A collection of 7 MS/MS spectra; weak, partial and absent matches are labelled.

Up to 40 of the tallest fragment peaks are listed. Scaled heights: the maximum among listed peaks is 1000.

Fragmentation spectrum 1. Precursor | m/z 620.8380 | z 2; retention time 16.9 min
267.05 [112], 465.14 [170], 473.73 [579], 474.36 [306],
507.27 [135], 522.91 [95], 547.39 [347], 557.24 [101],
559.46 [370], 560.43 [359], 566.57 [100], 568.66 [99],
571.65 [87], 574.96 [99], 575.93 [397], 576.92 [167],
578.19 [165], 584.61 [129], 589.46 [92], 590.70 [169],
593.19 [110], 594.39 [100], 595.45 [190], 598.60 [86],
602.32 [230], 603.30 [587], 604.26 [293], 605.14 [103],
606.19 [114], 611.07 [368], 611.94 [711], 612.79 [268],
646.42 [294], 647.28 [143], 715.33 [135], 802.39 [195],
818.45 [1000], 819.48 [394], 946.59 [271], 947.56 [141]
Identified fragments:
| m/z | ion |
|---|---|
| 267.05 | a2 |
| 473.73 | y8++ |
| 547.39 | y9++ |
| 595.45 | b5 |
| 611.94 | prec-H2O++ |
| 646.42 | y5 |
| 647.28 | y5 isotope |
| 818.45 | y7 |
| 819.48 | y7 isotope |
| 946.59 | y8 |
| 947.56 | y8 isotope |
Ranking:
  FFKGDKETLR, 0.90

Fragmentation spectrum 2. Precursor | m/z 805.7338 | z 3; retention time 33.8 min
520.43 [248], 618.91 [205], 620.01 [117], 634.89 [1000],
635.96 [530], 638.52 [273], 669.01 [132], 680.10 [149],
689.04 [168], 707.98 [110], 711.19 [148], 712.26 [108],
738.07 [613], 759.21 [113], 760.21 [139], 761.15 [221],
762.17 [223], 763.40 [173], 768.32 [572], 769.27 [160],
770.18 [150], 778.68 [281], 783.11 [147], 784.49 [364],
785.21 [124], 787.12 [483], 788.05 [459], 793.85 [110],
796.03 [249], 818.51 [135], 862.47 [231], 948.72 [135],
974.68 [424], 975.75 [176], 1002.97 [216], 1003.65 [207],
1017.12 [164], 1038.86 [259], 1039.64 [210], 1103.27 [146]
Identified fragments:
| m/z | ion |
|---|---|
| 520.43 | b5 or y9++ |
| 638.52 | b12++ |
| 680.10 | b13-H2O++ |
| 689.04 | b13++ |
| 768.32 | y21+++ |
| 948.72 | y17++ |
| 1017.12 | y18++ |
Ranking:
  LGIVHTPHGSFETPM[+15.9949]FM[+15.9949]PVGTK, 0.60

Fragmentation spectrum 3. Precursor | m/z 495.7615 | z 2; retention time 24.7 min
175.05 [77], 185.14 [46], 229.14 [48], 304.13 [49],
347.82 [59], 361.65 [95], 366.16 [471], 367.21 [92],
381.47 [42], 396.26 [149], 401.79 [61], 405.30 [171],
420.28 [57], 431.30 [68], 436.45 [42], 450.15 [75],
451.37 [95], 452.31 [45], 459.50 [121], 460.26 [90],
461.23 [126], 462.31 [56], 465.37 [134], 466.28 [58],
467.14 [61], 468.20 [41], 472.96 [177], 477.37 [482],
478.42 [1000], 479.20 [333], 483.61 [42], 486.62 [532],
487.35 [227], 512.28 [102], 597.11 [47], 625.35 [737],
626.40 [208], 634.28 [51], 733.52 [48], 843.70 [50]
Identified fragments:
| m/z | ion |
|---|---|
| 304.13 | b2 |
| 361.65 | b6++ |
| 366.16 | y3 |
| 367.21 | y3 isotope |
| 405.30 | b7++ |
| 461.23 | y4-H2O |
| 479.20 | y4 |
| 486.62 | prec-H2O++ |
| 512.28 | b4 |
| 625.35 | b5 |
| 626.40 | b5 isotope |
Ranking:
  FRAHLPSY, 0.99

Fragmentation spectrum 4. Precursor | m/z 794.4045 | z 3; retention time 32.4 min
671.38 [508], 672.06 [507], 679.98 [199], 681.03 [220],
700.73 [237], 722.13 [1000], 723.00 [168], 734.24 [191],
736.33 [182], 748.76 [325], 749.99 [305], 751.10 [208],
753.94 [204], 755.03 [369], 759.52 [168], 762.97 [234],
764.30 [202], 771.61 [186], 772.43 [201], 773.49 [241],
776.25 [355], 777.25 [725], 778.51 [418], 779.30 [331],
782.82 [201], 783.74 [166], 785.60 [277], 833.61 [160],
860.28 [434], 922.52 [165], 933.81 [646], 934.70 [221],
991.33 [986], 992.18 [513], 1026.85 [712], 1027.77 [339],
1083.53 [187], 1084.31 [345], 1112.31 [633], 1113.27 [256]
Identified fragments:
| m/z | ion |
|---|---|
| 671.38 | y12++ |
| 722.13 | y13++ |
| 772.43 | y7 |
| 778.51 | y14++ |
| 860.28 | y15++ |
| 933.81 | y16++ |
| 991.33 | y17++ |
| 1026.85 | y18++ |
| 1083.53 | y19++ |
| 1112.31 | y20++ |
Ranking:
  TGGNADFYITPTKNEEVQAVVK, 0.90

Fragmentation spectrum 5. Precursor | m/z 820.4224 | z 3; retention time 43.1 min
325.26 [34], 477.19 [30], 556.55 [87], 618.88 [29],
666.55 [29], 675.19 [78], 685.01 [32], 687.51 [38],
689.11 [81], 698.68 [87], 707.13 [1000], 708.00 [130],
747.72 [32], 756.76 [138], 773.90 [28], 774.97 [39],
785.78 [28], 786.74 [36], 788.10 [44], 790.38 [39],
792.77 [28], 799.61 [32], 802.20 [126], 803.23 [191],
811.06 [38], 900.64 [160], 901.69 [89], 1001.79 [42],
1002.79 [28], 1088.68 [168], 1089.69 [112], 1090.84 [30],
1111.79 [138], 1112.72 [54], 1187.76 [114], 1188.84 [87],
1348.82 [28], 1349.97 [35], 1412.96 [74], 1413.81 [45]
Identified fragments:
| m/z | ion |
|---|---|
| 556.55 | y10++ |
| 687.51 | y6 |
| 1111.79 | y10 |
| 1112.72 | y10 isotope |
| 1348.82 | b13 |
Ranking:
  VKLAIDM[+15.9949]M[+15.9949]GGDNAPDIVLEAVQK, 0.60

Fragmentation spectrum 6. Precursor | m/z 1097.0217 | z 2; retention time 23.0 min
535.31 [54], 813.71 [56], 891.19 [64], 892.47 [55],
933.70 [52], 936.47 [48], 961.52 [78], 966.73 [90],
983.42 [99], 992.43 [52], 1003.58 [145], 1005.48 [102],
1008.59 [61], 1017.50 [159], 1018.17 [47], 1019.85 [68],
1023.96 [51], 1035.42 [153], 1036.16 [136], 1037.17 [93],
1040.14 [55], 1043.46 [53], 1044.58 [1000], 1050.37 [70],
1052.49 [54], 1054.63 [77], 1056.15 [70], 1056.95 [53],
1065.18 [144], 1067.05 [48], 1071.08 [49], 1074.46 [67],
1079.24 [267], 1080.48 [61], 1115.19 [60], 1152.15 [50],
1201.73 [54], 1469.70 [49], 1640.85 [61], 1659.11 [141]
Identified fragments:
| m/z | ion |
|---|---|
| 535.31 | y5 |
| 936.47 | b9-NH3 |
| 966.73 | b18++ |
| 992.43 | y9 |
| 1054.63 | b10 |
| 1201.73 | b11 |
| 1640.85 | b15-H2O |
| 1659.11 | b15 |
Ranking:
  IAGEQNIVQTM[+15.9949]KETVGESNE, 0.90

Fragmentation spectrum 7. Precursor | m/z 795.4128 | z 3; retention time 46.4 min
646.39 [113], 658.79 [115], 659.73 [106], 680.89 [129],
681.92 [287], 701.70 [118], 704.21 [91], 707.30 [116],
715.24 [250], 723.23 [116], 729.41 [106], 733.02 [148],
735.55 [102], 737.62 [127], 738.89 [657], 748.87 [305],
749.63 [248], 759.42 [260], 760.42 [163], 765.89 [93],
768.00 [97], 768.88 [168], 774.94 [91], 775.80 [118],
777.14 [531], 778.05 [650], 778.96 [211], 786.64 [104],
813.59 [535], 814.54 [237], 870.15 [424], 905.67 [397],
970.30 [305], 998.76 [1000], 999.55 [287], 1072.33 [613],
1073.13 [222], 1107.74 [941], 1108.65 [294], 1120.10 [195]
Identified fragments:
| m/z | ion |
|---|---|
| 646.39 | b7 |
| 715.24 | y18+++ |
| 729.41 | y6 |
| 738.89 | y19+++ |
| 748.87 | y12++ |
| 759.42 | b8 |
| 760.42 | b8 isotope |
| 813.59 | y13++ |
| 870.15 | y14++ |
| 905.67 | y15++ |
| 970.30 | y16++ |
| 998.76 | y17++ |
| 1072.33 | y18++ |
| 1107.74 | y19++ |
Ranking:
  AVAFGEALENNFKTYQQQVVK, 0.90

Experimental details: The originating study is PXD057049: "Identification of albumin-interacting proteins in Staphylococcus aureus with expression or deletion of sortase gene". organism=Staphylococcus aureus. The sample: genotype: srtA deletion; treatment: albumin bait; extract: albumin pull-down. The protease here was trypsin. Fragmentation was carried out by CID, with LTQ Orbitrap Elite as the instrument. The fragment scans are low resolution (about ±0.5 m/z).